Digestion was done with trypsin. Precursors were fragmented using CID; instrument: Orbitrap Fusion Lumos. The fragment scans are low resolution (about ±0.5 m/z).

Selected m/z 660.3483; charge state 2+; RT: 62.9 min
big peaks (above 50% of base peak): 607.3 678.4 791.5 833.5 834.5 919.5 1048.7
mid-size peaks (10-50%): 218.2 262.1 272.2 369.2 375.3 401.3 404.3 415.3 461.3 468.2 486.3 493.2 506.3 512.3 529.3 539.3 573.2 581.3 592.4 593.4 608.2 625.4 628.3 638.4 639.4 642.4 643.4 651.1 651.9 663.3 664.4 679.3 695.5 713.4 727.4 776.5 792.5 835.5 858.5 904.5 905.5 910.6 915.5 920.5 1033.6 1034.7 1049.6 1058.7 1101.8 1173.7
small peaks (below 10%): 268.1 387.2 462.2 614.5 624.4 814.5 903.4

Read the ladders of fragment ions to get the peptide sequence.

Neutral mass 1318.682 Da (precursor m/z 660.3483, 2+).

y ladder, starting at 19.018 for water plus a proton, read from the C-terminus:
y2 262.1: +243.1 = perhaps D + K/Q, or E + N, or G + W, or R + S (order unknown)
y3 375.3: +113.2 = L/I
y4 506.3: +131.0 = M
y5 607.3: +101.0 = T
y6 678.4: +71.1 = A
y7 791.5: +113.1 = L/I
y8 919.5: +128.0 = K/Q
y9 1048.7: +129.2 = E
Delta mass, final y ion to intact peptide (MH+): 271.0 = perhaps D + R (order unknown)

The b series is read from the N-terminus and starts from a proton (1.007):
b(n) 272.2: +271.2 = perhaps D + R (order unknown)
b(n) 401.3: +129.1 = E
b(n) 529.3: +128.0 = K/Q
b(n) 642.4: +113.1 = L/I
b(n) 713.4: +71.0 = A
b(n) 814.5: +101.1 = T
b(n) 1058.7: +244.2 = perhaps D + E, or F + P, or L/I + M, or M(+15.99) + P (order unknown)
b(n) 1173.7: +115.0 = D
The gap from the last b ion to the whole peptide (MH+, less water) is 128.0, which corresponds to K/Q

Partial sequence: <gap 271.2>E(K/Q)LATMLD(K/Q). Any L could be I.

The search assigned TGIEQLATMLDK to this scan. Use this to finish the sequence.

The gap of 271.2 is TGI, calculated 271.153.
Total: 1318.680 Da calculated, 1318.682 Da from the precursor.

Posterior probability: 99%
Fragment assignments:
  262.1 y2+
  272.2 b3+
  375.3 y3+
  401.3 b4+
  506.3 y4+
  512.3 b5-NH3+
  529.3 b5+
  607.3 y5+
  608.2 y5+ isotope
  624.4 b6-H2O+
  625.4 b6-NH3+
  642.4 b6+
  643.4 b6+ isotope
  678.4 y6+
  679.3 y6+ isotope
  695.5 b7-H2O+
  713.4 b7+
  791.5 y7+
  792.5 y7+ isotope
  814.5 b8+
  919.5 y8+
  920.5 y8+ isotope
  1048.7 y9+
  1049.6 y9+ isotope
  1058.7 b10+
  1173.7 b11+